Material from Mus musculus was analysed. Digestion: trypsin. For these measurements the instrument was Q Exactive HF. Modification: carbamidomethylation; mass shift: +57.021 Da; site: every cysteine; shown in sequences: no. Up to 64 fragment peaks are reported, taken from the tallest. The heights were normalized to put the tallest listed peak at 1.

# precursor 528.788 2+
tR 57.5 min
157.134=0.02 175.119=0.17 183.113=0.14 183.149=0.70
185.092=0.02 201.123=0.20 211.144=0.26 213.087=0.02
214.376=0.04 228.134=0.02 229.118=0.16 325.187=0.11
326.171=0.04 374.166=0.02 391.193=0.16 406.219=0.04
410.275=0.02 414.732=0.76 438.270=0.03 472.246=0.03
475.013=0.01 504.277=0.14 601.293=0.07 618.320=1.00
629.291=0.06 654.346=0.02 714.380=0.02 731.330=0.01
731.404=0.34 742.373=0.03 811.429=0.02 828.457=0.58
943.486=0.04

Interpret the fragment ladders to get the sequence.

At charge 2+, a precursor m/z of 528.788 gives a neutral mass of 1055.561 Da.

Series: y; read from: C-terminus; start: water plus a proton (19.018):
y1 175.119: +156.101 = R
y3 391.193: +216.074 = tentatively D + T, or E + S, order unknown
y4 504.277: +113.084 = L/I
y5 618.320: +114.043 = N
y6 731.404: +113.084 = L/I
y7 828.457: +97.053 = P
y8 943.486: +115.029 = D
Delta (MH+ - last y): 113.08 = L/I

b ladder from the N-terminus, baseline proton = 1.007:
b2 229.118: +228.111 = tentatively D + L/I, or E + V, or M + P, order unknown
b3 326.171: +97.053 = P

Partial sequence: LDPLNL(216.074 Da)R. Each L may be isoleucine.

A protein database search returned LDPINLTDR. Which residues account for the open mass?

Gap 216.074 -> TD (216.075)
Peptide mass: 1055.561 Da (calculated).

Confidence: high
Peaks accounted for: 175.12 [y1]; 391.19 [y3]; 504.28 [y4]; 618.32 [y5]; 731.40 [y6]; 828.46 [y7]; 414.73 [y7++]; 943.49 [y8]; 472.25 [y8++]; 229.12 [b2]; 326.17 [b3]; 374.17 [y3-NH3]; 601.29 [y5-NH3]; 714.38 [y6-NH3]; 811.43 [y7-NH3]; 406.22 [y7-NH3++]; 201.12 [a2]; 183.15 [PI-CO internal]; 185.09 [DP-CO internal]; 211.14 [PI internal]; 213.09 [DP internal]; 228.13 [IN internal]; 325.19 [PIN internal]; 438.27 [PINL internal]; 654.35 [PINLTD internal]